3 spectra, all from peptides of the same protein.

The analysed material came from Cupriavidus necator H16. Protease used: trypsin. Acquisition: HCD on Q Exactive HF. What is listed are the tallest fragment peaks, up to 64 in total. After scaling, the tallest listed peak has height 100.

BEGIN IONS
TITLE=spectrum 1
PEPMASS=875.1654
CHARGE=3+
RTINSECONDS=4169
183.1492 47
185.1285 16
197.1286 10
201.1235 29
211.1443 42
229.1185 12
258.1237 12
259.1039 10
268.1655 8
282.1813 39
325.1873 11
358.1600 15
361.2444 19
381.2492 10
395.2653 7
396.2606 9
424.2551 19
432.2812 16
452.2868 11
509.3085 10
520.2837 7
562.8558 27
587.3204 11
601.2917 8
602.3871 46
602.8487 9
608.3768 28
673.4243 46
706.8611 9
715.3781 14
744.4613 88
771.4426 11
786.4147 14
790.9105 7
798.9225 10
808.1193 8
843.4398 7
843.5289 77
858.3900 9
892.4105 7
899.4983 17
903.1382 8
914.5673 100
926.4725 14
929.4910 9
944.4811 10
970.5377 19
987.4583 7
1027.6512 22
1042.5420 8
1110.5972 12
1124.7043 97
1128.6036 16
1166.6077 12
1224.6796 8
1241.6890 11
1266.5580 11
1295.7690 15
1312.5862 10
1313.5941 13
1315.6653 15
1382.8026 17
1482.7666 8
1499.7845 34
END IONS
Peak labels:
361.2444  y3+
432.2812  y4+
602.3871  y6+
673.4243  y7+
744.4613  y8+
843.5289  y9+
914.5673  y10+
1027.6512  y11+
1124.7043  y12+
562.8558  y12++
1295.7690  y14+
1382.8026  y15+
185.1285  b2+
282.1813  b3+
395.2653  b4+
452.2868  b5+
509.3085  b6+
608.3768  b7+
771.4426  b8+
899.4983  b9+
970.5377  b10+
1128.6036  b12+
1241.6890  b13+
1499.7845  b16+
1110.5972  b12-H2O+
1482.7666  b16-NH3+
183.1492  internal PL-CO
201.1235  internal LS
211.1443  internal PL
259.1039  internal SGN
268.1655  internal PLG
325.1873  internal NPL
381.2492  internal PLAV
424.2551  internal PLGGV
587.3204  internal PLGGVY
Peptide: LAPLGGVYQAGTLSGNPLAVAAGLATLK
Reliability: 0.99

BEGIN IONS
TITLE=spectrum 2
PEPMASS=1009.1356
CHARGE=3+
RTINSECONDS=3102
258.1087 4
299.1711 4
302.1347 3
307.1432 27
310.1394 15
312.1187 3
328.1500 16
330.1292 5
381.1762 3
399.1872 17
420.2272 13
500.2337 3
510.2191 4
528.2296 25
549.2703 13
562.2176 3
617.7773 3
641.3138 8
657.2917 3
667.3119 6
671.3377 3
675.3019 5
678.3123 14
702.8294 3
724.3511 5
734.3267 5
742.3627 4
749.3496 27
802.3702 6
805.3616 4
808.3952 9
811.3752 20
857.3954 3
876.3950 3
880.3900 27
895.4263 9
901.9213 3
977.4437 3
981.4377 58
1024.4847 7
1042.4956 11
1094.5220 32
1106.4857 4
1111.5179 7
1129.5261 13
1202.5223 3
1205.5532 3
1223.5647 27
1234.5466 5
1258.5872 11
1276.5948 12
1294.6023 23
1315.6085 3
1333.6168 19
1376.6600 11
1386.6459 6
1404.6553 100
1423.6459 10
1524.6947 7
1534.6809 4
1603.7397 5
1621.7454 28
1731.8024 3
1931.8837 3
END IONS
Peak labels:
307.1432  y2+
420.2272  y3+
549.2703  y4+
678.3123  y5+
749.3496  y6+
880.3900  y7+
981.4377  y8+
1094.5220  y9+
1223.5647  y10+
1294.6023  y11+
1423.6459  y12+
1524.6947  y13+
1621.7454  y14+
811.3752  y14++
299.1711  b3+
671.3377  b7+
808.3952  b8+
895.4263  b9+
1042.4956  b10+
1129.5261  b11+
1276.5948  b12+
1333.6168  b13+
667.3119  b13++
1404.6553  b14+
702.8294  b14++
1731.8024  b17+
901.9213  b18++
1931.8837  b19+
1205.5532  y10-H2O+
1603.7397  y14-H2O+
802.3702  y14-H2O++
1024.4847  b10-H2O+
1111.5179  b11-H2O+
1258.5872  b12-H2O+
1315.6085  b13-H2O+
1386.6459  b14-H2O+
857.3954  b17-H2O++
1376.6600  a14+
258.1087  internal QE
302.1347  internal ETA
310.1394  internal PTE-H2O
312.1187  internal EAE-H2O
328.1500  internal PTE
330.1292  internal EAE
399.1872  internal APTE
528.2296  internal PTEAE
641.3138  internal PTEAEI
Peptide: AVQETAAHSFSFGAPTEAEITMAEEIC(+57.02)K
Reliability: 0.99

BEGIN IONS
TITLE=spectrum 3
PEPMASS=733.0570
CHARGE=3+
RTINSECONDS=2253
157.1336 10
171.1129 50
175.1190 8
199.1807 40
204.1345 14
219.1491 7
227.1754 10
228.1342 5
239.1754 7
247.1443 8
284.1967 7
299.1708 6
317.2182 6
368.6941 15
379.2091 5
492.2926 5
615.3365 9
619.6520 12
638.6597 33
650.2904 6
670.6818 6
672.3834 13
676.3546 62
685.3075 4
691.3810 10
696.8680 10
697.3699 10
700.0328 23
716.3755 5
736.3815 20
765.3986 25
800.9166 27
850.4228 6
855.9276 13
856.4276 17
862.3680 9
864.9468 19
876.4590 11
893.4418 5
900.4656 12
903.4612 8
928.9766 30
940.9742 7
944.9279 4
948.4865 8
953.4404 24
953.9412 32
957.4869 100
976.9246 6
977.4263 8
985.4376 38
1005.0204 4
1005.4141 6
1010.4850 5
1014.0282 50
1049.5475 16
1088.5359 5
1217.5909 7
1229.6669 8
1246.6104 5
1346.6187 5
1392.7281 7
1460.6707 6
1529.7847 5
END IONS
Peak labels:
204.1345  y2+
317.2182  y3+
691.3810  y6+
903.4612  y8+
1229.6669  y11+
615.3365  y11++
1392.7281  y12+
696.8680  y12++
1529.7847  y13+
765.3986  y13++
800.9166  y14++
864.9468  y15++
900.4656  y16++
928.9766  y17++
957.4869  y18++
638.6597  y18+++
1014.0282  y19++
676.3546  y19+++
1049.5475  y20++
700.0328  y20+++
171.1129  b2+
284.1967  b3+
940.9742  b18++
856.4276  y15-NH3++
948.4865  y18-H2O++
1005.0204  y19-H2O++
228.1342  internal LGG
299.1708  internal ALGG
697.3699  y12++ iso1
Peptide: VALGGAQAHYGIRPDLTC(+57.02)LGK
Reliability: 0.99

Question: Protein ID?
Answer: Glutamate-1-semialdehyde 2,1-aminomutase (hemL, Q0KDN9).

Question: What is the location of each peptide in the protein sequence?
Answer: AVQETAAHSFSFGAPTEAEITMAEEICK (74-101), VALGGAQAHYGIRPDLTCLGK (250-270), LAPLGGVYQAGTLSGNPLAVAAGLATLK (291-318).

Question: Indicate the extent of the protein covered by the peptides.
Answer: 77 of the 430 residues, or 18%.